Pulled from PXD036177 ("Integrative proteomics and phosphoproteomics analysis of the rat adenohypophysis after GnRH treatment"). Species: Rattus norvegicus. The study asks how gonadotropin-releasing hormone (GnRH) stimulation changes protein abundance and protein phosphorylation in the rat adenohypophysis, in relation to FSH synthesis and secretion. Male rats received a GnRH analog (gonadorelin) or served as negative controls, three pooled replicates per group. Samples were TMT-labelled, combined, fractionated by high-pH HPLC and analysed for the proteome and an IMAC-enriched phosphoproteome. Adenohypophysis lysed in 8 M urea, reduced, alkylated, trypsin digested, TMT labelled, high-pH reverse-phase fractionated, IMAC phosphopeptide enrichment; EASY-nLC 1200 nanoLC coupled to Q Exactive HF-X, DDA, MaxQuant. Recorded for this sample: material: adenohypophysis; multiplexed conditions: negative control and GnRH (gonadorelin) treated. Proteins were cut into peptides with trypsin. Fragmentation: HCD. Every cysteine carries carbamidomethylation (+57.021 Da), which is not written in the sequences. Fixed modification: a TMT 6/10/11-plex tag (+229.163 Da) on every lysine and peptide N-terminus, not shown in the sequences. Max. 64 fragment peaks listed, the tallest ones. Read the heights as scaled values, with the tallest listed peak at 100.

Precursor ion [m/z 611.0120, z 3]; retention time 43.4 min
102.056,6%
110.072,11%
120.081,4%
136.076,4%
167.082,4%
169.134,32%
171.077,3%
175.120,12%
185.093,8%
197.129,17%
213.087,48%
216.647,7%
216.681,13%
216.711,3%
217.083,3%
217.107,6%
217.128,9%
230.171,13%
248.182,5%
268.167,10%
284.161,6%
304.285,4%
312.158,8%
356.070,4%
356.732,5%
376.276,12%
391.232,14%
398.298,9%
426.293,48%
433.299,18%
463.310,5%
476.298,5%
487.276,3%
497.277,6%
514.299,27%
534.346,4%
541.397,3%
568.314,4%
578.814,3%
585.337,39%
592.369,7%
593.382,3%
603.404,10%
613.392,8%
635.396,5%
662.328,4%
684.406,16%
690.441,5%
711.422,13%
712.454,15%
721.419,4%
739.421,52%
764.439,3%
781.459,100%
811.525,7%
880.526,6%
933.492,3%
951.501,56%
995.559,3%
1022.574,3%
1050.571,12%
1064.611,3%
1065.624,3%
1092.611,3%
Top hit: PVPSEPDVPVAPLER
P(correct): 0.99
Close rivals: nothing close
Molecular formula: C80[13C]4H136N19[15N]O25
Matched intensity: 75%
Backbone bonds with an ion: 9 of 14
Protein's organism: Rattus norvegicus
Precursor neutral mass: 1830.014 Da
Fragment assignments: y1 (175.120); y4 (514.299); y5 (585.337); y6 (684.406); y7 (781.459); y7++ (391.232); y8 (880.526); y9 (995.559); y10 (1092.611); b2 (426.293); b5 (739.421); b7 (951.501); b8 (1050.571); y4-NH3 (497.277); y5-NH3 (568.314); y7-NH3 (764.439); b4-H2O (592.369); b7-H2O (933.492); a2 (398.298); a5 (711.422); a8 (1022.574); internal PS-H2O (167.082); internal VP-CO (169.134); internal PS (185.093); internal VP (197.129); internal PD (213.087); internal SE (217.083); internal PVA (268.167); internal VPS (284.161); internal PDV (312.158); imm(E) (102.056); whole tag (230.171)